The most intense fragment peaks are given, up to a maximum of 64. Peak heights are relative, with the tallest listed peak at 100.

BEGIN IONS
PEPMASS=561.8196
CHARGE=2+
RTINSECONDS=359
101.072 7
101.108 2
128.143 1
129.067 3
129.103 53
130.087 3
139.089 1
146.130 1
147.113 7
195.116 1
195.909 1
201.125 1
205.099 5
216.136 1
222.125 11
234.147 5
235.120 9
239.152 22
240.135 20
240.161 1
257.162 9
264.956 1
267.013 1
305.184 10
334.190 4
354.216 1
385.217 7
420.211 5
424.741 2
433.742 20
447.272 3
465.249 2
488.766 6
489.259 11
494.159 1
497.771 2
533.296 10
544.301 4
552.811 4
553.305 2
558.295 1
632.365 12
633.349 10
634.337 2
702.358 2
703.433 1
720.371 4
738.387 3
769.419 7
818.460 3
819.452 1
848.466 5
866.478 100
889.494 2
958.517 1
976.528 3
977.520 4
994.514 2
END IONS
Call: KQPHVIDASK
Certainty: 0.99
PTMs: none
Molecular formula: C49H83N15O15
Theoretical neutral mass: 1121.6193 Da
Precursor mass error: +4.8 ppm
Observed mass: 1121.625 Da
Annotation:
mz,ion
101.072,Q immonium
101.108,a1
129.103,y1-H2O
130.087,y1-NH3
147.113,y1
216.136,y2-H2O
234.147,y2
235.120,internal-PH
239.152,b2-H2O
240.135,b2-NH3
257.162,b2
305.184,y3
334.190,internal-PHV
354.216,b3
385.217,y7²⁺
420.211,y4
424.741,y8-H2O²⁺
433.742,y8²⁺
447.272,internal-PHVI
465.249,internal-HVID
488.766,b9²⁺
489.259,y9-NH3²⁺
497.771,y9²⁺
533.296,y5
552.811,parent-H2O²⁺
553.305,parent-NH3²⁺
632.365,y6
703.433,b6
769.419,y7
818.460,b7
848.466,y8-H2O
866.478,y8
889.494,b8
958.517,b9-H2O
976.528,b9
977.520,y9-NH3

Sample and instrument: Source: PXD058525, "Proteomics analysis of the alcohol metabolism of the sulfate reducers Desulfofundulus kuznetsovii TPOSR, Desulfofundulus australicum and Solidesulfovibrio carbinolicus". Proteins were proteolysed with trypsin. Acquired on Orbitrap Exploris 480 with HCD.